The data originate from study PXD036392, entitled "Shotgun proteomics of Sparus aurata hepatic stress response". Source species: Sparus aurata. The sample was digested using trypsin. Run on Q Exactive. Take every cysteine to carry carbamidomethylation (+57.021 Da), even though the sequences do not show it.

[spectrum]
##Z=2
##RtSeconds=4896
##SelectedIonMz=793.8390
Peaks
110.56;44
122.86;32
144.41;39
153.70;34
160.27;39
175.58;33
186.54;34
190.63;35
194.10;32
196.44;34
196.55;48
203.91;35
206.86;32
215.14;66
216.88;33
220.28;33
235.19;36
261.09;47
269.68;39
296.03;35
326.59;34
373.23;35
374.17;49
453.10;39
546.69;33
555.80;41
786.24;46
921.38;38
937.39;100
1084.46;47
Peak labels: y8 937.39; y9 +F 1084.46; b3 +ELM 374.17; a2 215.14
Best hit: ELMEFAENESMEK
Probability correct: 90%
Modified residues: none
Theoretical neutral mass: 1585.6640 Da
Matched intensity: 21%
Bonds covered: 3 of 12
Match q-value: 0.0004
Observed mass: 1585.663 Da
Order taken from the database: E1-M3, A6-K13